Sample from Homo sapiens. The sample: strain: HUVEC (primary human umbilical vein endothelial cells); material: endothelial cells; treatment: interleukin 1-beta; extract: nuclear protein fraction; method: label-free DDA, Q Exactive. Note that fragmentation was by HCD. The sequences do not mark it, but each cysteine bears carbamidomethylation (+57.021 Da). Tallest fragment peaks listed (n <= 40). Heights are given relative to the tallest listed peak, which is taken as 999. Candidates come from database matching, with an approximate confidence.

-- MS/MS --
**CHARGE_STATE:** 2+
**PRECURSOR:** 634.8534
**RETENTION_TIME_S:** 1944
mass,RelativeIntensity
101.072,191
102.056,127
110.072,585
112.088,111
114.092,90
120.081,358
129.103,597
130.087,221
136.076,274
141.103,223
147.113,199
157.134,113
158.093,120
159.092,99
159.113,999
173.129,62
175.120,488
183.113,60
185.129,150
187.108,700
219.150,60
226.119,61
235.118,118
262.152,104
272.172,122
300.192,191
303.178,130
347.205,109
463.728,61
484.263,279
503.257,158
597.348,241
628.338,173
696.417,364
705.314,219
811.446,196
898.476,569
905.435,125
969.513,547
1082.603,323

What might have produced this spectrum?
SVLASDVIHATR
Conf.: very strong, 99%

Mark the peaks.
mz,ion
175.120,y(1)
347.205,y(3)
484.263,y(4)
597.348,y(5)
696.417,y(6)
811.446,y(7)
898.476,y(8)
969.513,y(9)
1082.603,y(10)
187.108,b(2)
300.192,b(3)
158.093,y(1)-NH3
159.113,a(2)
157.134,internal LA-CO
185.129,internal LA
110.072,immonium H
112.088,immonium R-NH3

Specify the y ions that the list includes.
y1, y3, y4, y5, y6, y7, y8, y9 and y10.

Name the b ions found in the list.
b2 and b3.

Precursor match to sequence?
Compared with the calculated m/z (634.8515), the error amounts to +3.0 ppm.